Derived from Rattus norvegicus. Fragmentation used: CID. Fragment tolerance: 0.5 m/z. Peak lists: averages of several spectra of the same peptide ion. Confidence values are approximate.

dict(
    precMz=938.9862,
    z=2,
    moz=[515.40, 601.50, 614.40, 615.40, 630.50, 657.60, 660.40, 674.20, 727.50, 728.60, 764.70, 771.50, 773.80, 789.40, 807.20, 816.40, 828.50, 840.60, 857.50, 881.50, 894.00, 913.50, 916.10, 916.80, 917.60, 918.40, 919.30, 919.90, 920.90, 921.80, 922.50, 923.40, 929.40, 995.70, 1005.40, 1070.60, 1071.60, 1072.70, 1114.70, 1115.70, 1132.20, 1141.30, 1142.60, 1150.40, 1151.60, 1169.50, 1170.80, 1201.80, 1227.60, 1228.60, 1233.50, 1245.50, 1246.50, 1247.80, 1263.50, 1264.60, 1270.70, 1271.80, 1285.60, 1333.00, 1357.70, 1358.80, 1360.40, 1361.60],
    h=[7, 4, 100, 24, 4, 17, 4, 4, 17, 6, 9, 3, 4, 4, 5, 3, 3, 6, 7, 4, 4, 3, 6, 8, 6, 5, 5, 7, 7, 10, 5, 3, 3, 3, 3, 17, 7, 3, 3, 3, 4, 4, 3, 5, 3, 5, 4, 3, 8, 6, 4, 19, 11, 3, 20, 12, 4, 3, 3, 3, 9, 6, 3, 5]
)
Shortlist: {"FSGDISTVDDLLPQTLR": 0.99}
PTMs: none
Intensity explained: 55%
Bond coverage: 7 of 16
Protein: ATP-binding cassette sub-family C member 2 (Abcc2, Q63120)
Residues: 1080-1096
Peaks accounted for: y5 = 614.40; y5 isotope = 615.40; b12 = 1263.50; b12-H2O = 1245.50; y9 = 1070.60; y6 = 727.50; b12 isotope = 1264.60; b12-H2O isotope = 1246.50; y12 = 1357.70; y9 isotope = 1071.60; y7 = 840.60; y12 isotope = 1358.80; y6 isotope = 728.60; b9 = 922.50; y11 = 1270.70; b8-H2O = 789.40; y11 isotope = 1271.80; b9 isotope = 923.40